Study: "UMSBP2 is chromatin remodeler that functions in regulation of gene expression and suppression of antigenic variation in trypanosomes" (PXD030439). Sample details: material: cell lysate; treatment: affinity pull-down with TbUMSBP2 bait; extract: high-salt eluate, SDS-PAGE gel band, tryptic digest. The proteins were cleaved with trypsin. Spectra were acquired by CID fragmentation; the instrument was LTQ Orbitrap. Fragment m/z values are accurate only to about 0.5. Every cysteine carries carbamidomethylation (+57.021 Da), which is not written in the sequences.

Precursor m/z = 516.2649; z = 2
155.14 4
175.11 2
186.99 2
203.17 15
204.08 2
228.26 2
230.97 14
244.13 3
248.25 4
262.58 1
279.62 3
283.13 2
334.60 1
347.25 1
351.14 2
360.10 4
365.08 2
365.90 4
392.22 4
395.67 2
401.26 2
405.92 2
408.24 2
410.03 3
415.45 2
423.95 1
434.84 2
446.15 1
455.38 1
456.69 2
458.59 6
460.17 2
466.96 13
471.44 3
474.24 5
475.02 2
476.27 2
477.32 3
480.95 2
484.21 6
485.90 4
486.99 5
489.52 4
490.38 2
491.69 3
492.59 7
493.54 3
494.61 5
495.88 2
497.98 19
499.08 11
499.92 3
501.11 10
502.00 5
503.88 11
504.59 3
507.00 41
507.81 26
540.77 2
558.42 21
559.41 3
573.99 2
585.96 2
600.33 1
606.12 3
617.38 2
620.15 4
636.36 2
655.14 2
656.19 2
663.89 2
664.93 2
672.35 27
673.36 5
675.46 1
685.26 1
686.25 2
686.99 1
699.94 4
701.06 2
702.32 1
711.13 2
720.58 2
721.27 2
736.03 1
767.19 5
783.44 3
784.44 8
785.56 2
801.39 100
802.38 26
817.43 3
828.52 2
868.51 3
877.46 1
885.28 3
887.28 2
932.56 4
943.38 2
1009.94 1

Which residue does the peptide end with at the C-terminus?
K, that is, lysine.

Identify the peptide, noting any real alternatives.
* VMENPNVTK (confidence 99%)

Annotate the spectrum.
203.17 [a2+], 230.97 [b2+], 248.25 [y2+], 360.10 [b3+], 466.96 [y8++], 474.24 [b4+], 507.00 [precursor-H2O++], 558.42 [y5+], 559.41 [y5+ M+1], 672.35 [y6+], 673.36 [y6+ M+1], 783.44 [y7-H2O+], 801.39 [y7+], 802.38 [y7+ M+1], 868.51 [b8-NH3+], 885.28 [b8+], 932.56 [y8+]

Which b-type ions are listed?
b2, b3, b4 and b8.

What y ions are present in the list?
y2, y5, y6, y7 and y8.

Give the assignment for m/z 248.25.
m/z 248.25 is due to y2+, that is, the last 2 residues (TK), charge 1+.